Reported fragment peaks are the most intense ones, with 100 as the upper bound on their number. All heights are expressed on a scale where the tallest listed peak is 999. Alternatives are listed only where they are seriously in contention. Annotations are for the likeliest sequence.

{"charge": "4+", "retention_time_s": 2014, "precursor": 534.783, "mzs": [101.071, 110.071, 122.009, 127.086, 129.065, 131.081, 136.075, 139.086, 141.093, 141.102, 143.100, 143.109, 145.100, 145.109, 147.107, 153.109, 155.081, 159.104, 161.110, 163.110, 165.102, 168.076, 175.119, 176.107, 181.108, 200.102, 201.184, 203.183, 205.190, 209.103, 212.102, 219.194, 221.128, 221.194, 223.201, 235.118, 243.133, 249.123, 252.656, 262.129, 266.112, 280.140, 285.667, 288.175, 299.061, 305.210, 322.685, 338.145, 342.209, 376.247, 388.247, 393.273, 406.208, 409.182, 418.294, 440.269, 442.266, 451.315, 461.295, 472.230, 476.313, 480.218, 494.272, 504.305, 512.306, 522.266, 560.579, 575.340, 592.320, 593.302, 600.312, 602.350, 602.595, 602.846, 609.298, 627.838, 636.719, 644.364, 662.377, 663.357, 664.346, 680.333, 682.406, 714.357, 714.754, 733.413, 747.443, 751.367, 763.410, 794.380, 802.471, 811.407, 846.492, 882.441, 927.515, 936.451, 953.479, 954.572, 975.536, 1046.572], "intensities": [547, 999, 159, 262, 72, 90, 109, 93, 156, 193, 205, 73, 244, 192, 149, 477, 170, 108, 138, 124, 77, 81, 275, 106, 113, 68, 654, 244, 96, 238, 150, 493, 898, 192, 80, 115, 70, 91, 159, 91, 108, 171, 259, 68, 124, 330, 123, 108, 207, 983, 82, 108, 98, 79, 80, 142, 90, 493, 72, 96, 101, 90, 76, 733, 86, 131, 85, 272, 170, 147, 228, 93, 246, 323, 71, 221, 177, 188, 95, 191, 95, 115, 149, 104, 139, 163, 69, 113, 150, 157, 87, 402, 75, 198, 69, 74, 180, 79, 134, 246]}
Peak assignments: y1 (451.32), y2 (600.31), y3 (714.36), y4 (811.41), y4^2 (406.21), y5 (882.44), y6 (953.48), b1 (376.25), b2 (504.31), b3 (575.34), b4 (662.38), b5 (733.41), b6 (846.49), b7 (975.54), b8 (1046.57), b9^2 (592.32), b10^2 (627.84), b11^2 (663.36), y4-NH3 (794.38), y6-NH3 (936.45), b4-H2O (644.36), a2 (476.31), int(AHA) (280.14), int(EAH) (338.15), int(EAHA) (409.18), Imm-Q (101.07), Imm-H (110.07), intact tag (305.21)
Top hit: [iTRAQ8plex]-AQASALEAHAAPNC[Methylthio]K[iTRAQ8plex]
Confidence: 99%
Molecular formula: C76[13C]14H150N26[15N]2O27S2
Explained intensity: 40%
Bond coverage: 14 of 14

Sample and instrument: The sample originates from Triticum aestivum. Protease: trypsin. Note that the instrument was Q Exactive HF.